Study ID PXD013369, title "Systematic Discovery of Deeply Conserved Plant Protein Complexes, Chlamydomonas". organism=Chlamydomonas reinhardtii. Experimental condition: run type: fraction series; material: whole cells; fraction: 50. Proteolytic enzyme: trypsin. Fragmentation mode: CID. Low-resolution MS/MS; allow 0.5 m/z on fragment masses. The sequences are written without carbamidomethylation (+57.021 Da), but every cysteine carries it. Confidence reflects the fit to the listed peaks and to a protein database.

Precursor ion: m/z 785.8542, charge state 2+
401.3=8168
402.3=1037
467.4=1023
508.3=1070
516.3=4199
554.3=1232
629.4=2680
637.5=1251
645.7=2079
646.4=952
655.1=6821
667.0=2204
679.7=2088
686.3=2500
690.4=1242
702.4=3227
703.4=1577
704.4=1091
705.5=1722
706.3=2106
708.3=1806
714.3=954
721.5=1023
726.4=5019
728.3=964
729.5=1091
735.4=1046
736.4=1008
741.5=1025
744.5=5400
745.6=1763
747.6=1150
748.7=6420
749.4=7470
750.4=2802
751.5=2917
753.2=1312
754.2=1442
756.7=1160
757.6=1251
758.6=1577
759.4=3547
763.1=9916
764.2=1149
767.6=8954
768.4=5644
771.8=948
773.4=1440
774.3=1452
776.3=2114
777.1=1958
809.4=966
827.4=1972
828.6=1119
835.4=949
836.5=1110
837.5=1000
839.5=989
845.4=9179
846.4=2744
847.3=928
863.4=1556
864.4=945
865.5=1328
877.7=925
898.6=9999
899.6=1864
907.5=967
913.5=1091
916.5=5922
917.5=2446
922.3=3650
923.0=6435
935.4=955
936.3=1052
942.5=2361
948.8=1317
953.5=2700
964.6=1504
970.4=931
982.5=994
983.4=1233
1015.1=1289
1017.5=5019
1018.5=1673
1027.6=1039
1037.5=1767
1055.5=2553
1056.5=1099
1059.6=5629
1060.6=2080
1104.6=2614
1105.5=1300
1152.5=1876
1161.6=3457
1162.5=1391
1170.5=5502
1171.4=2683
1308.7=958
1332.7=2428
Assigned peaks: 401.3 y3 +PER | 516.3 y4 +D | 629.4 y5 +L | 744.5 y6 +D | 845.4 y7 +T | 916.5 y8 +A | 1017.5 y9 +T | 1104.6 y10 +S | 1161.6 y11 +G | 1308.7 y12 +F | 655.1 y12^2 | 467.4 b4 | 554.3 b5 +S | 726.4 b7 +TA | 827.4 b8 +T | 1055.5 b10 +DL | 1170.5 b11 +D | 708.3 b7-H2O | 809.4 b8-H2O | 1037.5 b10-H2O | 1152.5 b11-H2O | 777.1 precursor-H2O^2 | 402.3 y3 isotope | 745.6 y6 isotope | 828.6 b8 isotope | 846.4 y7 isotope | 917.5 y8 isotope | 1018.5 y9 isotope | 1056.5 b10 isotope | 1105.5 y10 isotope | 1162.5 y11 isotope | 1171.4 b11 isotope
Call: FDFGSTATDLDPER
Confidence: high
Chemical formula: C68H99N17O26; Explained intensity: 39%; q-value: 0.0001; Organism: Chlamydomonas reinhardtii; Measured neutral mass: 1569.694 Da; Residues the ladder does not order: F1-D2, P12-R14